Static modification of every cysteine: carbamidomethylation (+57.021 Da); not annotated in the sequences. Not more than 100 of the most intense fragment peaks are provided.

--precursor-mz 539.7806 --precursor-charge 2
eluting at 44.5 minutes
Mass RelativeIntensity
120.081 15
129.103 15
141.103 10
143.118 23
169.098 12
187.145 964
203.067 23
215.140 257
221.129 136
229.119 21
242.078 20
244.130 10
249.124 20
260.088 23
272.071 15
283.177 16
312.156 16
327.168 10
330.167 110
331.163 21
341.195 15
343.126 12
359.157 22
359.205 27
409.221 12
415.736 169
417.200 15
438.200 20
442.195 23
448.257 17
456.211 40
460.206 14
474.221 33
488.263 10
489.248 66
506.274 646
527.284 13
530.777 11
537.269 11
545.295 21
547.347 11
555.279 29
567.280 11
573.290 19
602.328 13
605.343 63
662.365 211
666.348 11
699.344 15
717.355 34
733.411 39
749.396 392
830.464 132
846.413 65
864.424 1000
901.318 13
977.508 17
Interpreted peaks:
- 409.221: y3 +SRF
- 506.274: y4 +P
- 605.343: y5 +V
- 662.365: y6 +G
- 749.396: y7 +S
- 330.167: b3 +SLE
- 417.200: b4 +S
- 474.221: b5 +G
- 573.290: b6 +V
- 488.263: y4-H2O
- 489.248: y4-NH3
- 312.156: b3-H2O
- 456.211: b5-H2O
- 555.279: b6-H2O
- 545.295: a6
- 530.777: p-H2O++
- 244.130: internal SGV
- 341.195: internal PSR
- 120.081: immonium F
Call: SLESGVPSRF
Confidence: 0.99
Modified residues: none | Elemental formula: C47H75N13O16 | Calculated mass: 1077.5455 Da | Mass error: +1.1 ppm | Matched intensity: 35% | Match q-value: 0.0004 | Neutral mass: 1077.547 Da | Cleavage: one end was not made by the enzyme

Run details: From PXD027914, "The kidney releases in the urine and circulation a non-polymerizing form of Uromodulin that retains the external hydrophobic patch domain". The sample comes from Homo sapiens. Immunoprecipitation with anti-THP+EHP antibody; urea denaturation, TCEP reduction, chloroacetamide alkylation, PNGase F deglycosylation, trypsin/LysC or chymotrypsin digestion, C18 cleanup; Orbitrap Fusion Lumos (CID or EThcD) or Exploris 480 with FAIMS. Protease for the digest: chymotrypsin. Fragmentation by HCD.